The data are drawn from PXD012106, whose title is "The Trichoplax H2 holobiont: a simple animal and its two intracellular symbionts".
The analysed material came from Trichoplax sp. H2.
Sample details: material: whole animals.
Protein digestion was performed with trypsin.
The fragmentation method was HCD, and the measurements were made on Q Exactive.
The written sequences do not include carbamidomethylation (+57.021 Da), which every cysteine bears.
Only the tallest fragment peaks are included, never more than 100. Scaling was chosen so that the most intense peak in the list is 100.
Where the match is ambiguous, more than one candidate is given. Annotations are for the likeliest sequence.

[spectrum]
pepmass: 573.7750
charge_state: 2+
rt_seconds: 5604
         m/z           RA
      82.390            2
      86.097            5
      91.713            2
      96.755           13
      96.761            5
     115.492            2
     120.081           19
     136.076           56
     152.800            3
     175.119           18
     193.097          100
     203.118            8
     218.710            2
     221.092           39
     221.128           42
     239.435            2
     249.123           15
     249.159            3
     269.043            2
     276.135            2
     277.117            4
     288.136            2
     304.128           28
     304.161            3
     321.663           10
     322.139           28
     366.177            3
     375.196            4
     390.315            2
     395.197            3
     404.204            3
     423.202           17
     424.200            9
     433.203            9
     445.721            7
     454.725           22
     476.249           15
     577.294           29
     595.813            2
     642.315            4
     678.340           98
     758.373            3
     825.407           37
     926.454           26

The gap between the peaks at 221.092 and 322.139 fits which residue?
Between the peaks lies a gap of 101.047, matching threonine (T), for which the residue mass is 101.048.

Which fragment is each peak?
| m/z | ion |
|---|---|
| 175.119 | y1 +R |
| 304.161 | y2 +E |
| 375.196 | y3 +A |
| 476.249 | y4 +T |
| 577.294 | y5 +T |
| 678.340 | y6 +T |
| 825.407 | y7 +F |
| 926.454 | y8 +T |
| 221.092 | b2 +GY |
| 322.139 | b3 +T |
| 404.204 | y7-H2O 2+ |
| 454.725 | y8-H2O 2+ |
| 304.128 | b3-H2O |
| 193.097 | a2 |
| 221.128 | int(TF-CO) |
| 249.123 | int(TF) |
| 120.081 | immonium F |
| 136.076 | immonium Y |

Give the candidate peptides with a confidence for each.
GYTFTTTAER (prob. 99%)

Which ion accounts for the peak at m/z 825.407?
Ion: y7. m/z: 825.407. Corresponds to the last 7 residues (FTTTAER), charge 1+.

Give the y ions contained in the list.
y1, y2, y3, y4, y5, y6, y7 and y8.